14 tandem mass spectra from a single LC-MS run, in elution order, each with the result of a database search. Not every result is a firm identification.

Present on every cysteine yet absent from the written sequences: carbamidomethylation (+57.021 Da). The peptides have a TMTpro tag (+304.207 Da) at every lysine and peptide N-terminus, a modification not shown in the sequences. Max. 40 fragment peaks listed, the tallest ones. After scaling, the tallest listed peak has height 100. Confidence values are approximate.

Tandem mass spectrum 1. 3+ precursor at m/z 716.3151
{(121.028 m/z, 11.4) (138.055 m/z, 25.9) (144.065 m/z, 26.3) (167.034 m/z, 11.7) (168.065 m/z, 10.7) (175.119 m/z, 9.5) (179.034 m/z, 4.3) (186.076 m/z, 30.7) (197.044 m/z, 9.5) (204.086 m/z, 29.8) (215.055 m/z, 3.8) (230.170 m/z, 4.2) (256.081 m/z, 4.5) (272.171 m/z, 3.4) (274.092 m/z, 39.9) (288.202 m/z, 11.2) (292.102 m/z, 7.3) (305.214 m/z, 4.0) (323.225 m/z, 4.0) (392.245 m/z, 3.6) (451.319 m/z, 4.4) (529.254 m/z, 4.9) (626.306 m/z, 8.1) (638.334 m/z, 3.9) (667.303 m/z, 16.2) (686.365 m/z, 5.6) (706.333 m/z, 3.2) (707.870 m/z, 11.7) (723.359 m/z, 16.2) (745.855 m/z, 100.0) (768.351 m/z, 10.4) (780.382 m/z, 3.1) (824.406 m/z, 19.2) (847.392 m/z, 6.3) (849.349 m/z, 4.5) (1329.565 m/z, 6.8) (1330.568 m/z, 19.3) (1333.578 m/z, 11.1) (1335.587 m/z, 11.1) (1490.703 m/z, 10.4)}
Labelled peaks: 138.055 -> oxonium HexNAc fragment, 144.065 -> oxonium HexNAc fragment, 168.065 -> oxonium HexNAc-2H2O, 175.119 -> y1, 186.076 -> oxonium HexNAc-H2O, 204.086 -> oxonium HexNAc, 272.171 -> y2, 274.092 -> oxonium NeuAc-H2O, 292.102 -> oxonium NeuAc, 305.214 -> intact tag, 392.245 -> b1, 529.254 -> y4, 626.306 -> y5, 667.303 -> b3, 706.333 -> y6-NH3, 723.359 -> y6, 745.855 -> Y0++, 768.351 -> b4, 824.406 -> y7, 847.392 -> b5-H2O, 1490.703 -> Y0
Sequence: SCDTPPPCPR + O-linked sugar of composition HexNAc1Hex1NeuAc1 (+656.228 Da) (site open)
How sure: 90%
Also possible: none

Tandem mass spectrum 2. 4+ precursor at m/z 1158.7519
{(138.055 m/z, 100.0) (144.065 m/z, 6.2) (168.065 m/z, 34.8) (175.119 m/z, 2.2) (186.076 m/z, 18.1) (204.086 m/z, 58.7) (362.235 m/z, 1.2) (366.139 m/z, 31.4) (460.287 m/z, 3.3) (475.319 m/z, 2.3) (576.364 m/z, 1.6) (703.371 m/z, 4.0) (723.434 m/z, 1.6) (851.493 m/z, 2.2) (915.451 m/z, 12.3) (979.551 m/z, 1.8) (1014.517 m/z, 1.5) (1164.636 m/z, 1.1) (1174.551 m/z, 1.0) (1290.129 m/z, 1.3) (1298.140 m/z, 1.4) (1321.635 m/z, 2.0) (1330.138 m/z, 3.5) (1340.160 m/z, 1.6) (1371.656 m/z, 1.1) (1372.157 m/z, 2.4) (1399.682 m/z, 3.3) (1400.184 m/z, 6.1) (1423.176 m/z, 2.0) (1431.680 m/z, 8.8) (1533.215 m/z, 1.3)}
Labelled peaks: 138.055 -> oxonium HexNAc fragment, 144.065 -> oxonium HexNAc fragment, 168.065 -> oxonium HexNAc-2H2O, 175.119 -> y1, 186.076 -> oxonium HexNAc-H2O, 204.086 -> oxonium HexNAc, 362.235 -> b1, 366.139 -> oxonium HexHexNAc, 460.287 -> y4, 475.319 -> b2, 576.364 -> b3, 703.371 -> y6, 723.434 -> b4, 851.493 -> b5, 915.451 -> y8, 979.551 -> b6, 1014.517 -> y9, 1164.636 -> b8, 1174.551 -> y10, 1330.138 -> Y0++, 1431.680 -> Y1++, 1533.215 -> Y2++
Sequence: GLTFQQNASSM[Oxidation]CVPDQDTAIR carrying about 1972 Da of N-glycan of unsettled composition, taking the precursor as the M+1 isotope peak
How sure: 90%
Also possible: none

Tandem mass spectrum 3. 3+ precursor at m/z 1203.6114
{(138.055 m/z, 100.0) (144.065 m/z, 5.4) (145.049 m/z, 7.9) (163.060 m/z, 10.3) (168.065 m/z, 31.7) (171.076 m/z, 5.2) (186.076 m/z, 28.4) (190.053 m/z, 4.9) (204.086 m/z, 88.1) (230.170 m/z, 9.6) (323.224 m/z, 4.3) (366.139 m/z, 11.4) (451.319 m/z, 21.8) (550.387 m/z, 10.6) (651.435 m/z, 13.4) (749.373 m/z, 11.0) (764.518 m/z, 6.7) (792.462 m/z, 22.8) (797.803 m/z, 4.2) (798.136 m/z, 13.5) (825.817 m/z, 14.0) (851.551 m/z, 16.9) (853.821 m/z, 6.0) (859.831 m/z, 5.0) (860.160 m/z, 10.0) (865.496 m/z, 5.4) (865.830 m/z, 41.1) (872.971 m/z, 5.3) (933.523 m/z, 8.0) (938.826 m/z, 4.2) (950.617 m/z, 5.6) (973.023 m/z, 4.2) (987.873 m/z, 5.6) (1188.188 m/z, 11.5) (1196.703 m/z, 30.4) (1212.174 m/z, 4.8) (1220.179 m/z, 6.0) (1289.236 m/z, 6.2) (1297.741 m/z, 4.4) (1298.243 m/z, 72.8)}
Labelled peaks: 138.055 -> oxonium HexNAc fragment, 144.065 -> oxonium HexNAc fragment, 168.065 -> oxonium HexNAc-2H2O, 186.076 -> oxonium HexNAc-H2O, 204.086 -> oxonium HexNAc, 366.139 -> oxonium HexHexNAc, 451.319 -> y1, 550.387 -> y2, 651.435 -> y3, 749.373 -> b4, 764.518 -> y4, 798.136 -> Y0+++, 851.551 -> y5, 865.830 -> Y1+++, 933.523 -> Y2+++, 950.617 -> y6, 1196.703 -> Y0++, 1298.243 -> Y1++
Sequence: SQNDKFN[Glycan:HexNAc2Hex5]VSLTVK
How sure: 90%
Also possible: none
Bonds covered: 7 of 12
Species: Homo sapiens

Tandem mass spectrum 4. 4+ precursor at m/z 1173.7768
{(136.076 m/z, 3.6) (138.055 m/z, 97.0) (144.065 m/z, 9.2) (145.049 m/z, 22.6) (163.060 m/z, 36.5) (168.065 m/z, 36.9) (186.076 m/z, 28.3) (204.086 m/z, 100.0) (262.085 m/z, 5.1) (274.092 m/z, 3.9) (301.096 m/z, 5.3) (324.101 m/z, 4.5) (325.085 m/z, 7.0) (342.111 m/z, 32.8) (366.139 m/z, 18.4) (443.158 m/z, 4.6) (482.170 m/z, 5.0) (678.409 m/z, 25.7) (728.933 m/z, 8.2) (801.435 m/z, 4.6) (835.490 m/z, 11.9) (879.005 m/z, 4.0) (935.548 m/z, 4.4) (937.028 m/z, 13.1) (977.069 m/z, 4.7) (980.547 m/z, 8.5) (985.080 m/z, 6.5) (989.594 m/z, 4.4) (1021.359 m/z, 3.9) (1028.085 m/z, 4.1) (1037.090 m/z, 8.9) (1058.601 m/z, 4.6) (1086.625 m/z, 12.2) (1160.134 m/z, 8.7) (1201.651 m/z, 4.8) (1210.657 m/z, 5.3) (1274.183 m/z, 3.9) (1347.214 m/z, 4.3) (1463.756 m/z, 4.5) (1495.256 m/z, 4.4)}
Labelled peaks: none
Sequence: no reliable match

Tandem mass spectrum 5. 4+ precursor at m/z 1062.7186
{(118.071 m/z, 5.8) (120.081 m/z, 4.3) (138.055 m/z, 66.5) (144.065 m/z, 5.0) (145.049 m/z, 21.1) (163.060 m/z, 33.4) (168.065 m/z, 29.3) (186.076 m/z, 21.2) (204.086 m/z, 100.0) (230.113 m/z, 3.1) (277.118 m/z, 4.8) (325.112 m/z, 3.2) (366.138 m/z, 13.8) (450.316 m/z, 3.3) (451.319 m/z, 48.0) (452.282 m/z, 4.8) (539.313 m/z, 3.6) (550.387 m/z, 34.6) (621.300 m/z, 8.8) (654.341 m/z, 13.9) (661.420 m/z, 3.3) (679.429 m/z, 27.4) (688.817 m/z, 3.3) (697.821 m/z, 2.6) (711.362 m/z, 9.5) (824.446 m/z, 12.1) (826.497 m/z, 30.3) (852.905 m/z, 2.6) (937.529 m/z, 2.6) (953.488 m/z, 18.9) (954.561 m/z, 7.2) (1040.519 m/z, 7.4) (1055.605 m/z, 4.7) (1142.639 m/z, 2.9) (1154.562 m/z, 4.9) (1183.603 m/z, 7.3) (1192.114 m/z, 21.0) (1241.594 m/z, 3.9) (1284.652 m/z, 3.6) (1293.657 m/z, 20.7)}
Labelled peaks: 120.081 -> F immonium, 138.055 -> oxonium HexNAc fragment, 144.065 -> oxonium HexNAc fragment, 168.065 -> oxonium HexNAc-2H2O, 186.076 -> oxonium HexNAc-H2O, 204.086 -> oxonium HexNAc, 230.113 -> internal TQ, 277.118 -> internal FE, 366.138 -> oxonium HexHexNAc, 451.319 -> y1, 452.282 -> b1, 539.313 -> b2, 550.387 -> y2, 654.341 -> b3, 661.420 -> y3-H2O, 679.429 -> y3, 711.362 -> b4, 824.446 -> b5, 826.497 -> y4, 937.529 -> y5-NH3, 953.488 -> b6, 954.561 -> y5, 1040.519 -> b7, 1055.605 -> y6, 1142.639 -> y7, 1154.562 -> b8, 1192.114 -> Y0++, 1241.594 -> b9, 1293.657 -> Y1++
Sequence: FSDGLESN[Glycan:HexNAc2Hex9]SSTQFEVK
How sure: 90%
Also possible: none
Bonds covered: 15 of 15

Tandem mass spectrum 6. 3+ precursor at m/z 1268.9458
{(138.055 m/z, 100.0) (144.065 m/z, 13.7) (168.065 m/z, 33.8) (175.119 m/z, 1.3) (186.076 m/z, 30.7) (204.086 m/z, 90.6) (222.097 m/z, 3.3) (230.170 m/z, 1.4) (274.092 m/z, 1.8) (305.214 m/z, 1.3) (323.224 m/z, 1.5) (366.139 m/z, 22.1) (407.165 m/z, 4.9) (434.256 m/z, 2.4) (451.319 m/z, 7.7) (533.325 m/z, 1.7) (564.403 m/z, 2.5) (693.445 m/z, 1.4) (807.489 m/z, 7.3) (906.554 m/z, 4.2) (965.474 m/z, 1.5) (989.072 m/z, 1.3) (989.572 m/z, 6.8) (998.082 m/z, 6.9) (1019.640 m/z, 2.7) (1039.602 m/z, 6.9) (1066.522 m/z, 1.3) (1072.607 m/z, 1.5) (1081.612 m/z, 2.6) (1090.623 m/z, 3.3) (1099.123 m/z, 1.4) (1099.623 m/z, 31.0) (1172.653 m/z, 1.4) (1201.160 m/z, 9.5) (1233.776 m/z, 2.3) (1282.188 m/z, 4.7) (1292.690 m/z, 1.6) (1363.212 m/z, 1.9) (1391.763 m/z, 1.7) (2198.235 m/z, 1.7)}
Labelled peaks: 138.055 -> oxonium HexNAc fragment, 144.065 -> oxonium HexNAc fragment, 168.065 -> oxonium HexNAc-2H2O, 186.076 -> oxonium HexNAc-H2O, 204.086 -> oxonium HexNAc, 305.214 -> intact tag, 366.139 -> oxonium HexHexNAc, 434.256 -> b1, 451.319 -> y1, 533.325 -> b2, 564.403 -> y2, 693.445 -> y3, 807.489 -> y4, 906.554 -> y5, 998.082 -> Y0++, 1019.640 -> y6, 1099.623 -> Y1++, 1172.653 -> Y1+Fuc++, 1201.160 -> Y2++, 1233.776 -> y8, 1282.188 -> Y3++, 1363.212 -> Y4++, 2198.235 -> Y1
Sequence: EVN[Glycan:HexNAc5Hex4Fuc1]DTLLVNELK
How sure: 90%
Also possible: none
Bonds covered: 9 of 11
Species: Homo sapiens

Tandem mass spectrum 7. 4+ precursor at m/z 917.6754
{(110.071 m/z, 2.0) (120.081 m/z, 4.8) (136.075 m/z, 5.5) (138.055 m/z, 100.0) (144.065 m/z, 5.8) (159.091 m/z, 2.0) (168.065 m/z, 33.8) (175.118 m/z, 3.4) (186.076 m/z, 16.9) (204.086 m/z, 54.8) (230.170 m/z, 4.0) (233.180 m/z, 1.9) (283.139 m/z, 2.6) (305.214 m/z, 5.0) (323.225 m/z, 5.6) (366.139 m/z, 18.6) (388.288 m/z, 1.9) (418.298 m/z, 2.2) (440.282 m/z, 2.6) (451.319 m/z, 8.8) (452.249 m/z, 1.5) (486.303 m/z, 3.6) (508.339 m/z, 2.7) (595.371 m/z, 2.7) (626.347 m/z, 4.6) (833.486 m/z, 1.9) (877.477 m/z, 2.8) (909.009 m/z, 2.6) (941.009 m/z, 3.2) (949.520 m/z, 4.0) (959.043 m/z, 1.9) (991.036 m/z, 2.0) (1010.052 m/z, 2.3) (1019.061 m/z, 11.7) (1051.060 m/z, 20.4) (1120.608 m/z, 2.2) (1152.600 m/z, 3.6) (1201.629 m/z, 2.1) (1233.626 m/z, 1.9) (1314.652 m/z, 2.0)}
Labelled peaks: 120.081 -> F immonium, 138.055 -> oxonium HexNAc fragment, 144.065 -> oxonium HexNAc fragment, 168.065 -> oxonium HexNAc-2H2O, 175.118 -> y1, 186.076 -> oxonium HexNAc-H2O, 204.086 -> oxonium HexNAc, 305.214 -> intact tag, 366.139 -> oxonium HexHexNAc, 452.249 -> b1, 486.303 -> y4, 833.486 -> y7, 949.520 -> Y0++, 1051.060 -> Y1++, 1233.626 -> Y3++, 1314.652 -> Y4++
Sequence: M[Oxidation]IENGSLSFLPTLR plus an N-glycan near 1769 Da; its composition is open, taking the precursor as the M+1 isotope peak
How sure: 90%
Also possible: none

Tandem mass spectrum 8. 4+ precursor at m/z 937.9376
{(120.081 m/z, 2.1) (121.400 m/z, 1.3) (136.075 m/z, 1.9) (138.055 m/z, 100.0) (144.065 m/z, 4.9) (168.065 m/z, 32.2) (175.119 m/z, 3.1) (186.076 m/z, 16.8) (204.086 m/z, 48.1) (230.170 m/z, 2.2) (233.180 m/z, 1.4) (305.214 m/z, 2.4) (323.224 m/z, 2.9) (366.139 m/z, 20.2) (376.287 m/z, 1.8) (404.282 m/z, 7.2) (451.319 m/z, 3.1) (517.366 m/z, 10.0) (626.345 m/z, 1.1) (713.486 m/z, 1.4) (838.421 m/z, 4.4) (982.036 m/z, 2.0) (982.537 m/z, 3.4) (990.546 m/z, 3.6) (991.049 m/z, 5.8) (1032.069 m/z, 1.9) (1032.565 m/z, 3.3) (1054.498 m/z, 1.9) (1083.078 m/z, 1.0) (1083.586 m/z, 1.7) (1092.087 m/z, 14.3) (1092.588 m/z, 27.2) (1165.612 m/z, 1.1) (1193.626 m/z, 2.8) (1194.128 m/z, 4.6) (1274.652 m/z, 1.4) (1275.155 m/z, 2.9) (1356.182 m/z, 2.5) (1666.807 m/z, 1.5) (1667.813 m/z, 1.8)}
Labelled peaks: 136.075 -> Y immonium, 138.055 -> oxonium HexNAc fragment, 144.065 -> oxonium HexNAc fragment, 168.065 -> oxonium HexNAc-2H2O, 175.119 -> y1, 186.076 -> oxonium HexNAc-H2O, 204.086 -> oxonium HexNAc, 305.214 -> intact tag, 366.139 -> oxonium HexHexNAc, 376.287 -> a1, 404.282 -> b1, 517.366 -> b2, 713.486 -> b4, 838.421 -> y6, 990.546 -> Y0++, 991.049 -> Y0++ isotope, 1054.498 -> y8, 1092.087 -> Y1++, 1092.588 -> Y1++ isotope, 1193.626 -> Y2++, 1194.128 -> Y2++ isotope, 1274.652 -> Y3++, 1275.155 -> Y3++ isotope
Sequence: VLPVNVTDYCQLVR plus an N-glycan near 1769 Da; its composition is open
How sure: 90%
Also possible: none

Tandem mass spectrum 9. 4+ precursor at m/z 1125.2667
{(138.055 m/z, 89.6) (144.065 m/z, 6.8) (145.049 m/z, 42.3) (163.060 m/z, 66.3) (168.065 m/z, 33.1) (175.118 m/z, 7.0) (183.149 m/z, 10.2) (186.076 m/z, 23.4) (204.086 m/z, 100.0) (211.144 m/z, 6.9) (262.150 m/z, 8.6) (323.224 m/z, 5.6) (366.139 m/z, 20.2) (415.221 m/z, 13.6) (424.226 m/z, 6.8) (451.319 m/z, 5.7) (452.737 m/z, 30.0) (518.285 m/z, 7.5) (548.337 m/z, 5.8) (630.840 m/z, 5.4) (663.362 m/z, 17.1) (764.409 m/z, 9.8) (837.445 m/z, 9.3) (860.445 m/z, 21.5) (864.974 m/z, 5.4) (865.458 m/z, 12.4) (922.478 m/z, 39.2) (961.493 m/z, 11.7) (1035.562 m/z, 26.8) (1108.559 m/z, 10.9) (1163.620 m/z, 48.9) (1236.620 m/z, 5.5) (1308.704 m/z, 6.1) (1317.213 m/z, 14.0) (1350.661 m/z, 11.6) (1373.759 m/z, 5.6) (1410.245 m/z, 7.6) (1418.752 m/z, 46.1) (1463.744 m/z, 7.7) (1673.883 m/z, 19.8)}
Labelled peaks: 138.055 -> oxonium HexNAc fragment, 144.065 -> oxonium HexNAc fragment, 168.065 -> oxonium HexNAc-2H2O, 175.118 -> y1, 183.149 -> internal PI-CO, 186.076 -> oxonium HexNAc-H2O, 204.086 -> oxonium HexNAc, 211.144 -> internal PI, 262.150 -> y2, 366.139 -> oxonium HexHexNAc, 548.337 -> b3, 630.840 -> y11++, 663.362 -> b4, 764.409 -> b5, 865.458 -> b6, 922.478 -> b7, 1035.562 -> b8, 1163.620 -> b9, 1317.213 -> Y0++, 1373.759 -> b11, 1418.752 -> Y1++
Sequence: TAADTTGLQPILNQFTPANISR carrying about 1865 Da of N-glycan of unsettled composition
How sure: 90%
Also possible: none

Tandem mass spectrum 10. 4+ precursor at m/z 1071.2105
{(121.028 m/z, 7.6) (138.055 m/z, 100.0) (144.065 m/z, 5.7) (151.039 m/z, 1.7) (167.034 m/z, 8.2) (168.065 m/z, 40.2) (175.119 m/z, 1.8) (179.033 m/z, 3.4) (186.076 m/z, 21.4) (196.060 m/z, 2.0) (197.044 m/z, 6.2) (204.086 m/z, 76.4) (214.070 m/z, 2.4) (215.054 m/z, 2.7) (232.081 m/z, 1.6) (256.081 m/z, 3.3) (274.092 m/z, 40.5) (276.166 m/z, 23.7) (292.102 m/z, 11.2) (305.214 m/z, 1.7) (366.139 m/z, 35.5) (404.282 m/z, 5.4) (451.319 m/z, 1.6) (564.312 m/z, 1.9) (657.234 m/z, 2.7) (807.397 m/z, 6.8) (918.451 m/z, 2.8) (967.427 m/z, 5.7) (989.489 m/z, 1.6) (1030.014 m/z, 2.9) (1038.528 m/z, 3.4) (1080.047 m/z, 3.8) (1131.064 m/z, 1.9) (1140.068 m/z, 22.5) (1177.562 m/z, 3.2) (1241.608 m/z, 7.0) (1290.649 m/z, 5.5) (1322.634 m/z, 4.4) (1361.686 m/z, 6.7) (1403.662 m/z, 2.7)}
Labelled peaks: 138.055 -> oxonium HexNAc fragment, 144.065 -> oxonium HexNAc fragment, 168.065 -> oxonium HexNAc-2H2O, 175.119 -> y1, 186.076 -> oxonium HexNAc-H2O, 204.086 -> oxonium HexNAc, 274.092 -> oxonium NeuAc-H2O, 276.166 -> y2, 292.102 -> oxonium NeuAc, 305.214 -> intact tag, 366.139 -> oxonium HexHexNAc, 404.282 -> b1, 564.312 -> b2, 657.234 -> oxonium HexHexNAcNeuAc, 807.397 -> b4, 967.427 -> b5, 1038.528 -> Y0++, 1140.068 -> Y1++, 1177.562 -> b7, 1241.608 -> Y2++, 1290.649 -> b8, 1322.634 -> Y3++, 1361.686 -> b9, 1403.662 -> Y4++
Sequence: VCQDCPLLAPLN[Glycan:HexNAc4Hex5NeuAc2]DTR picked at isotope +1
How sure: 90%
Also possible: none
Bonds covered: 9 of 14
Species: Homo sapiens

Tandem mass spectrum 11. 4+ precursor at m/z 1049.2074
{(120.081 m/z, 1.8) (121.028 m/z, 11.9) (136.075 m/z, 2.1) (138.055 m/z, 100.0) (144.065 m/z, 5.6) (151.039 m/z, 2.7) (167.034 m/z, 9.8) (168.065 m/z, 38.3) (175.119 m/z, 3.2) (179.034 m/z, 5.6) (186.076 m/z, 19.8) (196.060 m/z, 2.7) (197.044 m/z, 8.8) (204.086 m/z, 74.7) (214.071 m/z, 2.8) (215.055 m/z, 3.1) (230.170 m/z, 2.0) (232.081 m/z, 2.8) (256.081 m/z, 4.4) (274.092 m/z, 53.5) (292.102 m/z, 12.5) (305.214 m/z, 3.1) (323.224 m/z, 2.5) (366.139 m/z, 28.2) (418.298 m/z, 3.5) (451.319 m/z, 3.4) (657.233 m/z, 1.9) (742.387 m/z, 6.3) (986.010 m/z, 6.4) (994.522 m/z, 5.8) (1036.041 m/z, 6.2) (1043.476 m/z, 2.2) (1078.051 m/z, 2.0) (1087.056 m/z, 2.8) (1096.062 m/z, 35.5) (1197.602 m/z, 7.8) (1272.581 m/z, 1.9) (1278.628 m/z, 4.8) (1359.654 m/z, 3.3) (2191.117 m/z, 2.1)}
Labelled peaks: 136.075 -> Y immonium, 138.055 -> oxonium HexNAc fragment, 144.065 -> oxonium HexNAc fragment, 168.065 -> oxonium HexNAc-2H2O, 175.119 -> y1, 186.076 -> oxonium HexNAc-H2O, 204.086 -> oxonium HexNAc, 274.092 -> oxonium NeuAc-H2O, 292.102 -> oxonium NeuAc, 305.214 -> intact tag, 366.139 -> oxonium HexHexNAc, 418.298 -> b1, 657.233 -> oxonium HexHexNAcNeuAc, 742.387 -> y5, 994.522 -> Y0++, 1043.476 -> y8, 1096.062 -> Y1++, 1197.602 -> Y2++, 1272.581 -> y10, 1278.628 -> Y3++, 1359.654 -> Y4++, 2191.117 -> Y1
Sequence: LAN[Glycan:HexNAc4Hex5NeuAc2]LTQGEDQYYLR picked at isotope +1
How sure: 90%
Also possible: none
Bonds covered: 5 of 13
Species: Homo sapiens

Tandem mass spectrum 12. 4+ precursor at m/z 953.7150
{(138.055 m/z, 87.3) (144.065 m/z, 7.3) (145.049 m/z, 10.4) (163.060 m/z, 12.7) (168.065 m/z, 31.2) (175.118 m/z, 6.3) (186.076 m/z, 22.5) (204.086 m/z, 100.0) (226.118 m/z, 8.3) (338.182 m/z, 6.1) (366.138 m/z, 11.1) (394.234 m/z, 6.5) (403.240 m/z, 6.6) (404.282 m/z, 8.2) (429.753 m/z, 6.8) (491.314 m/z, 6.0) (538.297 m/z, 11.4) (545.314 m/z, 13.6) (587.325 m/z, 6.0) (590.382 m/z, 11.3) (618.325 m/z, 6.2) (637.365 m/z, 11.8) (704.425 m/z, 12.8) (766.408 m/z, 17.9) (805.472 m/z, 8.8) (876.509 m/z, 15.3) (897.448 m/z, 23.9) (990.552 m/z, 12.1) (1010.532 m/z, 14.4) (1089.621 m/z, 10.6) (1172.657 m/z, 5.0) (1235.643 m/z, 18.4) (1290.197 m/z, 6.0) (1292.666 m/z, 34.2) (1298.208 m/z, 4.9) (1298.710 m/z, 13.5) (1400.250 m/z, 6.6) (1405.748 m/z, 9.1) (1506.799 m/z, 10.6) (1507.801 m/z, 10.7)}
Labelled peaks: none
Sequence: no confident match

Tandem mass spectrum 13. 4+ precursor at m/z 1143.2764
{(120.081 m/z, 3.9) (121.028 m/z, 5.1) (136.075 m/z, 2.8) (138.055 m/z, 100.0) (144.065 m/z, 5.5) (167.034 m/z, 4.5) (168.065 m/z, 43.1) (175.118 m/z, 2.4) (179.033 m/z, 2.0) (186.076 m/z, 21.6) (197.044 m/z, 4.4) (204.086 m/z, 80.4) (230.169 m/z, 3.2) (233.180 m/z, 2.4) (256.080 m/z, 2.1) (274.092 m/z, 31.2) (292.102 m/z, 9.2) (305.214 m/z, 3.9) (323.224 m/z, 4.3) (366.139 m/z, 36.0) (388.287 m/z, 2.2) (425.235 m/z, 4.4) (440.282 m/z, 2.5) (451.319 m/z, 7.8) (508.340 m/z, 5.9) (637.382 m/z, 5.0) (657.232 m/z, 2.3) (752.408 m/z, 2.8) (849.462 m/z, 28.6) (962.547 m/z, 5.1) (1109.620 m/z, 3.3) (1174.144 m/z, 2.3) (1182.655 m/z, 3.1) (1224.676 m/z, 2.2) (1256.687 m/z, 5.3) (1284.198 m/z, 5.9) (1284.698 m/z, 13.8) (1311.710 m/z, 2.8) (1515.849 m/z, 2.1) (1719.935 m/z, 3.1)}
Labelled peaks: 120.081 -> F immonium, 136.075 -> Y immonium, 138.055 -> oxonium HexNAc fragment, 144.065 -> oxonium HexNAc fragment, 168.065 -> oxonium HexNAc-2H2O, 186.076 -> oxonium HexNAc-H2O, 204.086 -> oxonium HexNAc, 274.092 -> oxonium NeuAc-H2O, 292.102 -> oxonium NeuAc, 305.214 -> intact tag, 366.139 -> oxonium HexHexNAc, 425.235 -> y5++, 440.282 -> a1, 451.319 -> y1, 508.340 -> y2, 637.382 -> y3, 657.232 -> oxonium HexHexNAcNeuAc, 752.408 -> y4, 849.462 -> y5, 962.547 -> y6, 1109.620 -> y7, 1182.655 -> Y0++, 1256.687 -> y8, 1284.198 -> Y1++, 1284.698 -> Y1++ isotope, 1515.849 -> b11
Sequence: YLGN[Glycan:HexNAc4Hex5NeuAc2]ATAIFFLPDEGK picked at isotope +1
How sure: 90%
Also possible: none
Bonds covered: 8 of 15
Species: Homo sapiens

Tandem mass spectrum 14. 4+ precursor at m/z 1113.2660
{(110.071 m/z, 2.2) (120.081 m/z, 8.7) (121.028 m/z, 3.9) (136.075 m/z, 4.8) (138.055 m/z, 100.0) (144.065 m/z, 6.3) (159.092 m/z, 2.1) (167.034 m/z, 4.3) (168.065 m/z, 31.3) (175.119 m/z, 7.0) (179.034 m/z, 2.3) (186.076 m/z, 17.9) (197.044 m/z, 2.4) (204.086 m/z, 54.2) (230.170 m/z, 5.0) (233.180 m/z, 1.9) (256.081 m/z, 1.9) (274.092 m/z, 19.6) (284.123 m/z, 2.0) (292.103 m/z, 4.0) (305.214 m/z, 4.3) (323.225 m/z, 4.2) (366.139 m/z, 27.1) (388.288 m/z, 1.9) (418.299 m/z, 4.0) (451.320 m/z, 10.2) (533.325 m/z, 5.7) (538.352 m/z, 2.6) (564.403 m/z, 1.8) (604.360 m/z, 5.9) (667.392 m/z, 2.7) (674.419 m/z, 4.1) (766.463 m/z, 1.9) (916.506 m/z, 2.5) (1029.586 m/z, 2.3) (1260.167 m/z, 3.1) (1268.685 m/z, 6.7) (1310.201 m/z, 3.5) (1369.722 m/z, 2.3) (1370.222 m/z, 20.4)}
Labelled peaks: 120.081 -> F immonium, 138.055 -> oxonium HexNAc fragment, 144.065 -> oxonium HexNAc fragment, 168.065 -> oxonium HexNAc-2H2O, 175.119 -> y1, 186.076 -> oxonium HexNAc-H2O, 204.086 -> oxonium HexNAc, 274.092 -> oxonium NeuAc-H2O, 284.123 -> internal DAP, 292.103 -> oxonium NeuAc, 305.214 -> intact tag, 366.139 -> oxonium HexHexNAc, 418.299 -> b1, 533.325 -> b2, 604.360 -> b3, 674.419 -> y6, 916.506 -> b6, 1029.586 -> b7, 1268.685 -> Y0++, 1370.222 -> Y1++
Sequence: LDAPTNLQFVN[Glycan:HexNAc4Hex5NeuAc1]ETDSTVLVR
How sure: 90%
Also possible: none
Bonds covered: 7 of 19
Species: Homo sapiens

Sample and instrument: Species: Homo sapiens. Digest: trypsin. Run on Orbitrap Exploris 480, fragmented with HCD.